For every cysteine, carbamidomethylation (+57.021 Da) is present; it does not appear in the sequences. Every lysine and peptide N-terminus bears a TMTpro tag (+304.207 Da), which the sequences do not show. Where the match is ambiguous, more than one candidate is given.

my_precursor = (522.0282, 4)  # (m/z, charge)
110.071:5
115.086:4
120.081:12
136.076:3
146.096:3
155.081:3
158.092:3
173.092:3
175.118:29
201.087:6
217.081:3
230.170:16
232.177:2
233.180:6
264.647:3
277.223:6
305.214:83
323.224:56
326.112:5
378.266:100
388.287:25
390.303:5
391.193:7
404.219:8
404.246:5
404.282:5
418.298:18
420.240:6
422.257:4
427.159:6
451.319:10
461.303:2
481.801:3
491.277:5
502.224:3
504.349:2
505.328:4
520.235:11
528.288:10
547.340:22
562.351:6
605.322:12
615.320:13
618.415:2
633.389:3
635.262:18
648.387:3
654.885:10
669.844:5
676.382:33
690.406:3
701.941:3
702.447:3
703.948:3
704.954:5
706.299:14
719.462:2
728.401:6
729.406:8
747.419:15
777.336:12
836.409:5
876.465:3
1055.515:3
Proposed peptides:
1. LEEAEKAADESER - 99%
Mods: only the fixed ones | Theoretical neutral mass: 2084.0883 Da | Backbone bonds with an ion: 11 of 12
Peak annotations: 158.092 = y1-NH3, 175.118 = y1, 305.214 = intact tag, 390.303 = a1, 391.193 = y3, 418.298 = b1, 502.224 = y4-H2O, 520.235 = y4, 547.340 = b2, 605.322 = y8++, 633.389 = AEK internal, 635.262 = y5, 648.387 = a3, 654.885 = b6++, 669.844 = y9++, 676.382 = b3, 690.406 = b7++, 706.299 = y6, 729.406 = b4-H2O, 747.419 = b4, 777.336 = y7, 876.465 = b5

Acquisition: The specimen is from Homo sapiens. Enzymatic digestion was performed using trypsin. Fragmentation was carried out by HCD, with Orbitrap Exploris 480 as the instrument.